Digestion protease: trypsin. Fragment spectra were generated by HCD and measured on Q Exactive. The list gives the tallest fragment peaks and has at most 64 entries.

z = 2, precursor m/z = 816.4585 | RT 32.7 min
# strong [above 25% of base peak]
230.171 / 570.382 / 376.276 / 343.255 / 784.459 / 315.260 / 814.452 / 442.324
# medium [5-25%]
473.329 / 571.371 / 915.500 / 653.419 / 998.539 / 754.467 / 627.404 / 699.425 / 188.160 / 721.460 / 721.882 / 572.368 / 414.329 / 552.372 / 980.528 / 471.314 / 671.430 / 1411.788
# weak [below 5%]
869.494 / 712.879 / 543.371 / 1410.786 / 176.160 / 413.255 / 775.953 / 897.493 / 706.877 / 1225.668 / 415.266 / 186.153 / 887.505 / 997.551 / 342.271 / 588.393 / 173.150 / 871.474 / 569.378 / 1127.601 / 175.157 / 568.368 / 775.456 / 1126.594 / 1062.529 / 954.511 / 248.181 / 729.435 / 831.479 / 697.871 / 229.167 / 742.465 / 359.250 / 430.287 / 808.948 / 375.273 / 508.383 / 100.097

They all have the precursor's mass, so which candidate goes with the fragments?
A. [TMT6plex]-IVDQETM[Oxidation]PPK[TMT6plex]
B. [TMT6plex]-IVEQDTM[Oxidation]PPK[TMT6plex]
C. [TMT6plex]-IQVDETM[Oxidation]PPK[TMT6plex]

B. Matched b and y fragment ions: 8 for A, 10 for B and 8 for C.

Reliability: near certain
Identified fragments: 230.171 (cleaved tag) | 315.260 (a1) | 343.255 (b1) | 359.250 (y1-NH3) | 376.276 (y1) | 414.329 (a2) | 442.324 (b2) | 473.329 (y2) | 543.371 (a3) | 552.372 (y3-H2O) | 570.382 (y3) | 571.371 (b3) | 653.419 (y4-CH4SO) | 671.430 (a4) | 699.425 (b4) | 754.467 (y5-CH4SO) | 784.459 (precursor-CH4SO 2+) | 814.452 (b5) | 869.494 (y6-CH4SO) | 887.505 (a6) | 897.493 (b6-H2O) | 915.500 (b6) | 997.551 (y7-CH4SO) | 998.539 (b7-CH4SO) | 1062.529 (b7) | 1126.594 (y8-CH4SO) | 1127.601 (y8-CH4SO M+1) | 1225.668 (y9-CH4SO)